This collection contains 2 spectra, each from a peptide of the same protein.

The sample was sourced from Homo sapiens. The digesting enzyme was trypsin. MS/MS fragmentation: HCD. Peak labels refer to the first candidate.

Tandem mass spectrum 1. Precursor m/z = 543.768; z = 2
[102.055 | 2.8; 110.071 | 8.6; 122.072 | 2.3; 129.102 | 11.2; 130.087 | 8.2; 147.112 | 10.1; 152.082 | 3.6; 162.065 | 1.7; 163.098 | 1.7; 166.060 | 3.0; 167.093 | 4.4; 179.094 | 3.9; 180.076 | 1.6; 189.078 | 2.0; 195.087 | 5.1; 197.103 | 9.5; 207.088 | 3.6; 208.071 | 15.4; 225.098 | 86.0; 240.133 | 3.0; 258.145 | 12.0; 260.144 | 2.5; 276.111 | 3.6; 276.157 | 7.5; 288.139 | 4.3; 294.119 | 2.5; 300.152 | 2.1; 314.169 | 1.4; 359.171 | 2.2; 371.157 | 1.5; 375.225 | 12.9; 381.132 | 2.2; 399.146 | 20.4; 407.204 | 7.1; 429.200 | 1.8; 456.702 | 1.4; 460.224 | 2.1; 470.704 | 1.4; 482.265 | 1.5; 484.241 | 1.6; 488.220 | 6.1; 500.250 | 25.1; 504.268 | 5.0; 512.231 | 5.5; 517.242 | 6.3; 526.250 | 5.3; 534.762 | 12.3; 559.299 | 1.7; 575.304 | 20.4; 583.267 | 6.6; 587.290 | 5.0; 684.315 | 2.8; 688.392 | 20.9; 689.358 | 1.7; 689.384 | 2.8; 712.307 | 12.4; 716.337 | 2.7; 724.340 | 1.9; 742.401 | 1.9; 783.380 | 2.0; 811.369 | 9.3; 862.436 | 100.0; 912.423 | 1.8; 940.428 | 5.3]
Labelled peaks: {"y1 +K": 147.112, "y2 +E": 276.157, "y3 +V": 375.225, "y4 +E": 504.268, "y5 +A": 575.304, "y6 +I": 688.392, "y7 +C[+71.0371]": 862.436, "y8²⁺ +H": 500.250, "b2 +SH": 225.098, "b3 +C[+71.0371]": 399.146, "b4 +I": 512.231, "b5 +A": 583.267, "b6 +E": 712.307, "b7 +V": 811.369, "b8 +E": 940.428, "y1-H2O": 129.102, "y1-NH3": 130.087, "y2-H2O": 258.145, "b2-H2O": 207.088, "b3-H2O": 381.132, "a2": 197.103, "a6": 684.315, "a7": 783.380, "a8": 912.423, "precursor-H2O²⁺": 534.762, "int(C[+71.0371]I-CO)": 260.144, "int(C[+71.0371]I)": 288.139, "int(IAE)": 314.169, "int(AEVE)": 429.200, "int(C[+71.0371]IAE)": 488.220, "Imm-E": 102.055, "Imm-H": 110.071}
Best match: SHC[+71.0371]IAEVEK [fairly confident, 90%]

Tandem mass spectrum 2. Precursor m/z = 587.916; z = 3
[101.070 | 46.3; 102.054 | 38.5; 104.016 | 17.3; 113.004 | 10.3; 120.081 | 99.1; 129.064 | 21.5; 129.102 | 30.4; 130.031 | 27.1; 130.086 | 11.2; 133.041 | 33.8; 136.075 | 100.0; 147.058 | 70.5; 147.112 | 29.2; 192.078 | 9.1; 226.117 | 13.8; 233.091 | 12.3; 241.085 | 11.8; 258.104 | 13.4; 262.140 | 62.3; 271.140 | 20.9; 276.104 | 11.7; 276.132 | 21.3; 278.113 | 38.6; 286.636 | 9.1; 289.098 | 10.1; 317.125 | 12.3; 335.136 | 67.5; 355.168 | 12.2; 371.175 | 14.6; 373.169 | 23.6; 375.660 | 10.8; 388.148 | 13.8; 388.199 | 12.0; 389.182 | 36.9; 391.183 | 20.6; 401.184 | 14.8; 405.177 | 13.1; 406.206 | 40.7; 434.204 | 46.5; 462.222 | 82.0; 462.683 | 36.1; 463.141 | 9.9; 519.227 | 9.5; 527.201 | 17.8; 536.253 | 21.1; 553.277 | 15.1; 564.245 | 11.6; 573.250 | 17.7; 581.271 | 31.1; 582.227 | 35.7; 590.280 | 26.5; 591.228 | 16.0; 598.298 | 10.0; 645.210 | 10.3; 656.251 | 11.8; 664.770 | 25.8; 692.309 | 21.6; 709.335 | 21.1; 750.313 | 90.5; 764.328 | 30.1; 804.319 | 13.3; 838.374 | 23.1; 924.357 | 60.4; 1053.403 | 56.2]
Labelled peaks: {"y1 +K": 147.112, "y2 +D": 262.140, "y3 +E": 391.183, "y4 +A": 462.222, "y5 +Q": 590.280, "y6 +C[+57.0215]": 750.313, "y6²⁺": 375.660, "y7 +C[+71.0371]": 924.357, "y7²⁺": 462.683, "y8 +E": 1053.403, "y8²⁺": 527.201, "y9²⁺ +Q": 591.228, "y10²⁺ +F": 664.770, "b2 +YN": 278.113, "b3 +G": 335.136, "b4 +V": 434.204, "b5 +F": 581.271, "b6 +Q": 709.335, "b7 +E": 838.374, "y1-H2O": 129.102, "y1-NH3": 130.086, "y3-H2O": 373.169, "y5-NH3": 573.250, "y5-H2O²⁺": 286.636, "y10-NH3²⁺": 656.251, "b3-H2O": 317.125, "b5-NH3": 564.245, "b6-NH3": 692.309, "a4": 406.206, "a5": 553.277, "precursor-NH3³⁺": 582.227, "int(NGV)": 271.140, "int(C[+57.0215]Q)": 289.098, "int(FQE)": 405.177, "int(C[+71.0371]C[+57.0215]Q)": 463.141, "Imm-Q": 101.070, "Imm-E": 102.054, "Imm-F": 120.081, "Imm-C(cam)": 133.041, "Imm-Y": 136.075}
Best match: YNGVFQEC[+71.0371]C[+57.0215]QAEDK [fairly confident, 90%]

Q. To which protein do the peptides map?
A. Albumin (ALB, P02769, Bos taurus).

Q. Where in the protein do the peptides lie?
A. YNGVFQECCQAEDK (184-197), SHCIAEVEK (310-318).

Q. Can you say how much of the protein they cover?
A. Coverage by residue: 23 of 607 (4%).